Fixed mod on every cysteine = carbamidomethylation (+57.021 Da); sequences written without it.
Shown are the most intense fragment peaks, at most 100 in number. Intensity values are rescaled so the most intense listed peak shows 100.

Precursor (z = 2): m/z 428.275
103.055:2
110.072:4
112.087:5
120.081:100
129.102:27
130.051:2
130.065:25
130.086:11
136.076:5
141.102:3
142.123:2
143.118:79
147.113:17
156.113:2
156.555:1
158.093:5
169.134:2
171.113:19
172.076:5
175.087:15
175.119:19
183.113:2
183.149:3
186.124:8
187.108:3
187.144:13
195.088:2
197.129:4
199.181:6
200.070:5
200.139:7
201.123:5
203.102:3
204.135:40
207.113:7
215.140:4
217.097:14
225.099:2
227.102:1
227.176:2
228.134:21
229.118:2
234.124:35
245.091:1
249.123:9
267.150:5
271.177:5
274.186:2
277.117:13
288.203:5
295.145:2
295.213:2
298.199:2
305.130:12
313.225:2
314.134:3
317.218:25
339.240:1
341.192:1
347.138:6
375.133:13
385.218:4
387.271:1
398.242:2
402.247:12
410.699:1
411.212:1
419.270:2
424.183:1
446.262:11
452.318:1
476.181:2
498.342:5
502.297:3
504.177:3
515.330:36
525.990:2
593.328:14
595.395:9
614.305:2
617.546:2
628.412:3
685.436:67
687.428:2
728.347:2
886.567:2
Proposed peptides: {"GLGIINIR": 0.99}
Elemental formula: C38H70N12O10 | Monoisotopic mass: 854.5338 Da | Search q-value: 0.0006 | Order not fixed by the main ion series: G1-L2
Peak annotations: y1 +R = 175.119 | y2 +I = 288.203 | y3 +N = 402.247 | y4 +I = 515.330 | y5 +I = 628.412 | y6 +G = 685.436 | b2 +GL = 171.113 | b3 +G = 228.134 | y1-NH3 = 158.093 | y2-NH3 = 271.177 | y3-NH3 = 385.218 | a2 = 143.118 | a3 = 200.139 | p-H2O^2+ = 419.270 | internal-GIIN = 398.242 | imm(R-NH3) = 112.087

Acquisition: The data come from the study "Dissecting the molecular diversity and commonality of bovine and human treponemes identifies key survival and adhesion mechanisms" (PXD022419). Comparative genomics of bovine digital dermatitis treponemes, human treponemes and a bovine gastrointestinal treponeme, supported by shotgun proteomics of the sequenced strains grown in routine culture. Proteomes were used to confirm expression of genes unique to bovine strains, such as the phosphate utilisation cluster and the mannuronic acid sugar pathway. The sample: organism: Treponema pedis; material: cell pellet. Digest: trypsin. Measurements were performed with Q Exactive as the instrument.